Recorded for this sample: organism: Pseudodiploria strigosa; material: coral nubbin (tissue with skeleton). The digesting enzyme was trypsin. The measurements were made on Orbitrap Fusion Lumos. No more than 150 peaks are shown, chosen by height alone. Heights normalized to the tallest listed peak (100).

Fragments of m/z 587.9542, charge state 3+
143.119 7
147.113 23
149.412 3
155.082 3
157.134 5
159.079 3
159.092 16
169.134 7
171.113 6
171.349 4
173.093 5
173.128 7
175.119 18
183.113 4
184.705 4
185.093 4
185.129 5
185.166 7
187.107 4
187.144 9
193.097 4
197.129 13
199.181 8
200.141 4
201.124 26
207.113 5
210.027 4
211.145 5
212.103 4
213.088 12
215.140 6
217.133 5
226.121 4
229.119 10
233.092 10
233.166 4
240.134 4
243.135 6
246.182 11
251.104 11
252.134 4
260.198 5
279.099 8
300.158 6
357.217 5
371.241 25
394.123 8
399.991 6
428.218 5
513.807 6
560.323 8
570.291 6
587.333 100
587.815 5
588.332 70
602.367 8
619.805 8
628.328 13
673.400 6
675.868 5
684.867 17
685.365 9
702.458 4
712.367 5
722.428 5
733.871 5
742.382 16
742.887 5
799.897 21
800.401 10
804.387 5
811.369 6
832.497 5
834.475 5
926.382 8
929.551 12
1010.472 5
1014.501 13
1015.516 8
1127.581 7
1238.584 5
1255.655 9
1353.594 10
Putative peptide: YDDIGALGFDLWQVK and a sodium ion in place of a proton (+21.982 Da), position not fixed by the fragments [90%]
Precursor neutral mass: 1760.841 Da
Annotation: y1 at 147.113; W immonium at 159.092; y2 at 246.182; a2 at 251.104; b2 at 279.099; y3-NH3 at 357.217; b3 at 394.123; y4 at 560.323; y11-NH3²⁺ at 619.805; y11²⁺ at 628.328; y5 at 673.400; y12-H2O²⁺ at 675.868; y12²⁺ at 684.867; y12²⁺ iso1 at 685.365; y13-NH3²⁺ at 733.871; y13²⁺ at 742.382; y13²⁺ iso1 at 742.887; y14²⁺ at 799.897; y14²⁺ iso1 at 800.401; y8 at 1014.501; y9 at 1127.581; y11 at 1255.655